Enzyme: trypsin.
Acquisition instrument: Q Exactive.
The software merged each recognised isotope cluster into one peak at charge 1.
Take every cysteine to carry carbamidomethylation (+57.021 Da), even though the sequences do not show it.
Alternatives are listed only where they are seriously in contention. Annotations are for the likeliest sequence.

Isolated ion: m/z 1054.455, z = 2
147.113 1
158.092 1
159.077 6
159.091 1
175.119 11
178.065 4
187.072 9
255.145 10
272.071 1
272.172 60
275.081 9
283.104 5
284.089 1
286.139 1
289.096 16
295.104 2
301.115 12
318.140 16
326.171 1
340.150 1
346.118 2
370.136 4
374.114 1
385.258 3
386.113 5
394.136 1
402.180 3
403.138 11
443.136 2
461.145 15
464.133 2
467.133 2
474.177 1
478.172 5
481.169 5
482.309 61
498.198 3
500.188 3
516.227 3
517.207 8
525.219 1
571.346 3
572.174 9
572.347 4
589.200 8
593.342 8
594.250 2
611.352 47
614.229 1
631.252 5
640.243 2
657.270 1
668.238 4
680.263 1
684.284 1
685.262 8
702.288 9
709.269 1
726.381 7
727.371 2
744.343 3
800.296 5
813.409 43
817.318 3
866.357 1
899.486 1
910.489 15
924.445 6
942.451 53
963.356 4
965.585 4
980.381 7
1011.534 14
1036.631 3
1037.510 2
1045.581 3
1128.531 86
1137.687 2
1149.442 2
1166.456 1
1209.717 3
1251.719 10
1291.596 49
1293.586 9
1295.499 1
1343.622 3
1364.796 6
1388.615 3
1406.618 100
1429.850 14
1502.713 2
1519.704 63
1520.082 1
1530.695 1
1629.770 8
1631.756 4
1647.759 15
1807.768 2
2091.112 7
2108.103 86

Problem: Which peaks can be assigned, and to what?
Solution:
- y1 +R, 175.119
- y2 +P, 272.172
- y3 +I, 385.258
- y4 +P, 482.309
- y5 +E, 611.352
- y6 +D, 726.381
- y7 +S, 813.409
- y8 +E, 942.451
- y9 +W, 1128.531
- y10 +Y, 1291.596
- y11 +D, 1406.618
- y12 +L, 1519.704
- y13 +Q, 1647.759
- b2 +DA, 187.072
- b3 +N, 301.115
- b4 +C, 461.145
- b5 +Q, 589.200
- b6 +L, 702.288
- b7 +D, 817.318
- b8 +Y, 980.381
- b9 +W, 1166.456
- b10 +E, 1295.499
- y1-NH3, 158.092
- y2-NH3, 255.145
- y5-H2O, 593.342
- y8-H2O, 924.445
- y11-H2O, 1388.615
- b3-H2O, 283.104
- b3-NH3, 284.089
- b4-H2O, 443.136
- b5-NH3, 572.174
- b6-NH3, 685.262
- b7-NH3, 800.296
- b8-NH3, 963.356
- a2, 159.077
- NC internal, 275.081
- CQ internal, 289.096
- ANC internal, 346.118
- CQL internal, 402.180
- NCQ internal, 403.138
- ANCQ internal, 474.177
- NCQL internal, 516.227
- CQLD internal, 517.207
- W immonium, 159.091

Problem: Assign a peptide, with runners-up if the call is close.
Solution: DANCQLDYWESDEPIPR, probability 99%

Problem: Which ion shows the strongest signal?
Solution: m/z 1406.618 represents y11, namely the last 11 residues (DYWESDEPIPR), charge 1+.

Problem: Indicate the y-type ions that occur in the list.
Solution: y1, y2, y3, y4, y5, y6, y7, y8, y9, y10, y11, y12 and y13.